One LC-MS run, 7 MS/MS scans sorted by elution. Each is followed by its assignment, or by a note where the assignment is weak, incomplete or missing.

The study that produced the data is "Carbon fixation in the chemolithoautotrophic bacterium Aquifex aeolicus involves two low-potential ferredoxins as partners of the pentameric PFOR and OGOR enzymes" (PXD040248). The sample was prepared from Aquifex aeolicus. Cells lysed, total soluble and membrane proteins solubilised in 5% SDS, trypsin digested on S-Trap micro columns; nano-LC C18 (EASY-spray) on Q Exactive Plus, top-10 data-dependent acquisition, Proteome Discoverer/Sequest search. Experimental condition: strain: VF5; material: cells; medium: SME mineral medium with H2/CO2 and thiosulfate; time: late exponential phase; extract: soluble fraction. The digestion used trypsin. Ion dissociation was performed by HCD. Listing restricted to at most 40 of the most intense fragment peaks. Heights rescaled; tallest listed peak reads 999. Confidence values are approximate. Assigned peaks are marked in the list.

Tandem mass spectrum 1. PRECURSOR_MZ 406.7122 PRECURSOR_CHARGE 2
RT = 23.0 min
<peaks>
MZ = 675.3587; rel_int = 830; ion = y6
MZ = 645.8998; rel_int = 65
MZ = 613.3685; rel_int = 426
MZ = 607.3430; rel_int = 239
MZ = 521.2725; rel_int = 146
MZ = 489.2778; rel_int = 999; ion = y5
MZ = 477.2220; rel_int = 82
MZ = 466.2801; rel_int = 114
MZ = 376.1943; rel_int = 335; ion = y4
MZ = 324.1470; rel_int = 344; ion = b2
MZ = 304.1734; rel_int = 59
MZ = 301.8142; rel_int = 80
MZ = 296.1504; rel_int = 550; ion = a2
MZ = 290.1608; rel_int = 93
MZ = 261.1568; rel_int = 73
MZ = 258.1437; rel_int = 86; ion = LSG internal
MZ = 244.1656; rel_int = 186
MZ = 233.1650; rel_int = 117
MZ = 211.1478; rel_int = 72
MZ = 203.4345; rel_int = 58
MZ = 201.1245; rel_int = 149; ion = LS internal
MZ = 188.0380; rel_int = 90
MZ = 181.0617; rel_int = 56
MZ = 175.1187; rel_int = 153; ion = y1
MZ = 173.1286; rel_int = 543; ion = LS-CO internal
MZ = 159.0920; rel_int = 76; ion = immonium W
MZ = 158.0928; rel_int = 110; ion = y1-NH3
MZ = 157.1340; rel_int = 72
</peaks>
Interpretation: HWLSGGR 99%
Modified residues: none
Precursor error: +1.1 ppm

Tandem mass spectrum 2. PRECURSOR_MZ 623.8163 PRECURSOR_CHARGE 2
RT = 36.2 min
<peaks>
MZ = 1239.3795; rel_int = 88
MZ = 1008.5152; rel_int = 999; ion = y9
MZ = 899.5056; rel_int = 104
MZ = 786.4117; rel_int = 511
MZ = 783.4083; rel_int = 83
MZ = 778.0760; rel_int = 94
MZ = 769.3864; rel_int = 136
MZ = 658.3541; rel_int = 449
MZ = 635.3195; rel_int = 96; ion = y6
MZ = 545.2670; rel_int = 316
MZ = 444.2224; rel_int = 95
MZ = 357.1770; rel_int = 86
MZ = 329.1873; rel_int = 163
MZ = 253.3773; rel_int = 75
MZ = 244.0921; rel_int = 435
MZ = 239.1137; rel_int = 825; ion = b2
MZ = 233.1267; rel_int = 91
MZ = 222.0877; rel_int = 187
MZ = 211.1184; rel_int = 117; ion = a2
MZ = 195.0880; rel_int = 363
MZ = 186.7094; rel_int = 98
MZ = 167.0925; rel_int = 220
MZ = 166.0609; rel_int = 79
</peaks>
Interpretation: THPYIATGMQK 60%; else something unlisted 40%

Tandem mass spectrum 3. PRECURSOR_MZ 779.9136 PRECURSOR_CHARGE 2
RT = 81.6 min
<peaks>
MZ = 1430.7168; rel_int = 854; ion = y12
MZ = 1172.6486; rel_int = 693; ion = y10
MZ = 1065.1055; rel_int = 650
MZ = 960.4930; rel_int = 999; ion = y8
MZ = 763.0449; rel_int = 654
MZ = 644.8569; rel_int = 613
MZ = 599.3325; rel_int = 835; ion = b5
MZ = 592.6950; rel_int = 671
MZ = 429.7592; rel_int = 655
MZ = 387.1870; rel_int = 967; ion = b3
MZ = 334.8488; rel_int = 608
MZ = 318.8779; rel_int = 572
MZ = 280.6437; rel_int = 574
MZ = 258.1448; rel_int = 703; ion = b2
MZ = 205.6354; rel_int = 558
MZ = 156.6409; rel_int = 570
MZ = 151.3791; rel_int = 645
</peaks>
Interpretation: KEEVIVEEVVEEK 90%
Modified residues: none
Precursor error: -0.7 ppm

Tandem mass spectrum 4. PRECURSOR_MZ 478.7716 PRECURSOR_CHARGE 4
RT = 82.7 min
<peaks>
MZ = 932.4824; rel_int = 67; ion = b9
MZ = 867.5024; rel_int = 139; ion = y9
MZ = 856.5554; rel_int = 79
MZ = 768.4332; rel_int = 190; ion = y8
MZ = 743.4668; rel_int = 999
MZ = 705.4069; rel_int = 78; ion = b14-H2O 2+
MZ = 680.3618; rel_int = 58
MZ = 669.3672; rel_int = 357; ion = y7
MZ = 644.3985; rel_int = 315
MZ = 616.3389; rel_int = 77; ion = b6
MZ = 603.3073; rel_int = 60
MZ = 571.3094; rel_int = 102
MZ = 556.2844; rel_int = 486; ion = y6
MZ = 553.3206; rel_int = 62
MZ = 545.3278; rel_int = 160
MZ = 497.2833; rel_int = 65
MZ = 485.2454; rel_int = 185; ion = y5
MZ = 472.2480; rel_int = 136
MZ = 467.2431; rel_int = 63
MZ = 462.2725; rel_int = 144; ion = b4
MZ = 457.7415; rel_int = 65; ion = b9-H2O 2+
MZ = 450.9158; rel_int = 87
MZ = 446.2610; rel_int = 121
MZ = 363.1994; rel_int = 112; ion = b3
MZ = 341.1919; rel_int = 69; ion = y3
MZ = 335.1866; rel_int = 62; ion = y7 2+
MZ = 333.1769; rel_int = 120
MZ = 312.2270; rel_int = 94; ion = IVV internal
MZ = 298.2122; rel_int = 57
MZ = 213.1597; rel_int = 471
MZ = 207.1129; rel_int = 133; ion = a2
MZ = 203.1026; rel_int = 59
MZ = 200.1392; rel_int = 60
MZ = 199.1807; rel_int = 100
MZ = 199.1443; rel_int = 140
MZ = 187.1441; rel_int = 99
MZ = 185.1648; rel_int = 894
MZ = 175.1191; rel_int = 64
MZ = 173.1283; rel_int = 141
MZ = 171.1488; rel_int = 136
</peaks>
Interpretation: AYKVPGTNTIVVIAGSHGK 99%
Modified residues: none
Precursor error: -0.3 ppm

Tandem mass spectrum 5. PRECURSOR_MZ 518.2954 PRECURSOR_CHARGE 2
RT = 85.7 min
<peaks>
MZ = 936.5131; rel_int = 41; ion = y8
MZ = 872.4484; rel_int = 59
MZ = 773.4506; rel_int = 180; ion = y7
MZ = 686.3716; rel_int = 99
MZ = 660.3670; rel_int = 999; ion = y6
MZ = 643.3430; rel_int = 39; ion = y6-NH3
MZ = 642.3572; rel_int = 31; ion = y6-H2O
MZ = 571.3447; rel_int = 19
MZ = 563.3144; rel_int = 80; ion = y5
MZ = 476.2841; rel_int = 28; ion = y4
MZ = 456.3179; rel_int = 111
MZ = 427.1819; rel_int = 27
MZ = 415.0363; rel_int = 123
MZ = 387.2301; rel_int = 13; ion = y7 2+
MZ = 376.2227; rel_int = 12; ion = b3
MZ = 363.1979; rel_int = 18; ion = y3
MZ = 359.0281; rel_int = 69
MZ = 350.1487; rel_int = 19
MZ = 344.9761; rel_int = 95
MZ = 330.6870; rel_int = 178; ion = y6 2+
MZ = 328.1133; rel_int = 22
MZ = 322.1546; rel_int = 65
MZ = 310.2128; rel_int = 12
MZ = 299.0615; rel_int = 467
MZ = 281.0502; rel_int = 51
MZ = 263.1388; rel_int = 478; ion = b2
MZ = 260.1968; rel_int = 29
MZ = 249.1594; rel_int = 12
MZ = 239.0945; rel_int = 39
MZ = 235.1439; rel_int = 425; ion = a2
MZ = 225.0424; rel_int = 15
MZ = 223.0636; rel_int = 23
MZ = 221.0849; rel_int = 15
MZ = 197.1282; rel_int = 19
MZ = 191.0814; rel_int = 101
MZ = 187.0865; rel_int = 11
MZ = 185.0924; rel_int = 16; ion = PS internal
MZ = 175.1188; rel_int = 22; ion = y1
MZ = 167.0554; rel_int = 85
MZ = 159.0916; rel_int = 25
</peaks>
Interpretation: VYIPSLSTR 99%
Modified residues: none
Precursor error: +0.2 ppm

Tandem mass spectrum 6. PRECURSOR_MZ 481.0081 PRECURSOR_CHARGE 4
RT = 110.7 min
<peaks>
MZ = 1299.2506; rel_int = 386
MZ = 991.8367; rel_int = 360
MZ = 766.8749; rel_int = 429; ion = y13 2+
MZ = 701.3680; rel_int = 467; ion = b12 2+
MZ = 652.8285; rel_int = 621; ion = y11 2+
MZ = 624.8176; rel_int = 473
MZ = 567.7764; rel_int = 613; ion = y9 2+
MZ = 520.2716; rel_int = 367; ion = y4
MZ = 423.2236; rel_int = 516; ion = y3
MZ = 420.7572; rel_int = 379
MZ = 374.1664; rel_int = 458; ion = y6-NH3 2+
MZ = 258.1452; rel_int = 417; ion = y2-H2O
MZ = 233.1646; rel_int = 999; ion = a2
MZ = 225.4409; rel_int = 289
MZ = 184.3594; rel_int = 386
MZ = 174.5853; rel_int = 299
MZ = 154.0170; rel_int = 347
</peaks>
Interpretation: FLKDLGLVRDDEPFEK 90%
Modified residues: none
Precursor error: +2.1 ppm

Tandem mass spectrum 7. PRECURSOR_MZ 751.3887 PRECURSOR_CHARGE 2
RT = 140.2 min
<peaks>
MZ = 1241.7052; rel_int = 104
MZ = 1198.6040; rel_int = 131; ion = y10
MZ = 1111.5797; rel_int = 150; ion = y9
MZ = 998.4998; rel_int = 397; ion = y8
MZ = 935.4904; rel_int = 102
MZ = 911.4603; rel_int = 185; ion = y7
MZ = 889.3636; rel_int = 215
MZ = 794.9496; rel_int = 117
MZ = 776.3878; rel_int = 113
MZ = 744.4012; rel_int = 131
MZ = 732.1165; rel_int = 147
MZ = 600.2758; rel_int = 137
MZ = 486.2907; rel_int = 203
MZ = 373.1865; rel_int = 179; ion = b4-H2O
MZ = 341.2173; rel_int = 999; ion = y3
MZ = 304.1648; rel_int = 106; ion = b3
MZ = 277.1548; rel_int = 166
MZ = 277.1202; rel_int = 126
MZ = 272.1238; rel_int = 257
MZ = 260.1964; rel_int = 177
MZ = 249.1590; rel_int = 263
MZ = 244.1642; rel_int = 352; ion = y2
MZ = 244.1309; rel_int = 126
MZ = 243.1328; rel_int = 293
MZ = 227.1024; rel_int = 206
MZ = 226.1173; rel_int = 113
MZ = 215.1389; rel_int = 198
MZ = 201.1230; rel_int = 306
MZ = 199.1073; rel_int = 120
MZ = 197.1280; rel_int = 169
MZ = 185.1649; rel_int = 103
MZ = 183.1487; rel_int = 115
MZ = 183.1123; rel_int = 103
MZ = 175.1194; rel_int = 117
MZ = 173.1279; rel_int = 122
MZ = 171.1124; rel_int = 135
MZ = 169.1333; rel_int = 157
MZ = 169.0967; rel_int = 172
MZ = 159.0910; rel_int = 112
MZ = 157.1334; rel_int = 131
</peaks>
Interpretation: GVFSISFEFFPPK 99%
Modified residues: none
Precursor error: -1.6 ppm